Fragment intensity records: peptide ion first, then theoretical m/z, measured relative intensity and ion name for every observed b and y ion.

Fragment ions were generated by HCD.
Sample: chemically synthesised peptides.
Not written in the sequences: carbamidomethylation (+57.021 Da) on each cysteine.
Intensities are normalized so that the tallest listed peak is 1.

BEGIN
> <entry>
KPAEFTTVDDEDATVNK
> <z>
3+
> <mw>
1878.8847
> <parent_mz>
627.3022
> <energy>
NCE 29
m/z,Int.,Ion
147.113,0.11,y1
226.155,0.05,b2
261.156,0.48,y2
266.658,0.01,y5^2+
297.192,0.04,b3
360.224,0.23,y3
388.203,0.03,b7^2+
426.235,0.15,b4
446.206,0.04,y8^2+
461.272,0.36,y4
495.251,0.03,b9^2+
503.720,0.02,y9^2+
532.309,0.38,y5
552.764,0.06,b10^2+
553.254,0.06,y10^2+
573.303,0.18,b5
617.285,0.03,b11^2+
647.336,0.74,y6
674.351,0.28,b6
674.799,0.04,b12^2+
760.841,0.02,b14^2+
775.398,0.98,b7
776.378,0.68,y7
874.467,0.29,b8
891.405,0.37,y8
989.494,0.18,b9
1006.432,1.00,y9
1104.521,0.15,b10
1105.501,0.17,y10
1206.548,0.03,y11
1233.563,0.02,b11
1348.590,0.02,b12
END

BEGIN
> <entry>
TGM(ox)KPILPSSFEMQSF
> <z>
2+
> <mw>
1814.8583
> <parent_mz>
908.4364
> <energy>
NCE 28
m/z,Int.,Ion
166.086,0.21,y1
253.118,0.12,y2
306.112,0.14,b3
381.177,0.13,y3
434.207,0.09,b4
512.217,0.10,y4
588.310,0.07,b11^2+
644.344,0.24,b6
652.831,0.24,b12^2+
718.352,0.05,b13^2+
757.428,1.00,b7
782.381,0.04,b14^2+
825.897,0.04,b15^2+
941.512,0.07,b9
1028.544,0.09,b10
1059.445,0.30,y9
1172.529,0.04,y10
1175.613,0.10,b11
1304.656,0.20,b12
1435.696,0.14,b13
END

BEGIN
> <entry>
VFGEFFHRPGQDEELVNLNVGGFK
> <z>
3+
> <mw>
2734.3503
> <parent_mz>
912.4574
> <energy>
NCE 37
m/z,Int.,Ion
147.113,0.47,y1
247.144,0.40,b2
254.150,0.07,y5^2+
294.181,0.34,y2
304.166,0.32,b3
311.171,0.06,y6^2+
351.203,0.37,y3
408.224,1.00,y4
433.208,0.12,b4
507.293,0.52,y5
621.336,0.40,y6
734.420,0.19,y7
838.379,0.29,b14^2+
848.462,0.46,y8
864.404,0.08,b7
894.921,0.23,b15^2+
936.484,0.07,y17^2+
947.531,0.20,y9
1005.014,0.09,y18^2+
1020.505,0.11,b8
END

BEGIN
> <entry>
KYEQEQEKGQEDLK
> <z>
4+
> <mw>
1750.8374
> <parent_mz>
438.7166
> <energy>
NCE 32
m/z,Int.,Ion
147.113,0.55,y1
260.197,1.00,y2
275.137,0.15,b4^2+
292.166,0.48,b2
339.658,0.01,b5^2+
375.224,0.14,y3
409.224,0.10,y7^2+
421.208,0.20,b3
473.746,0.07,y8^2+
498.223,0.01,b12^3+
504.266,0.15,y4
537.775,0.03,y9^2+
549.267,0.12,b4
560.767,0.01,b9^2+
602.296,0.04,y10^2+
632.325,0.05,y5
678.309,0.07,b5
689.346,0.36,y6
817.441,0.07,y7
946.484,0.02,y8
END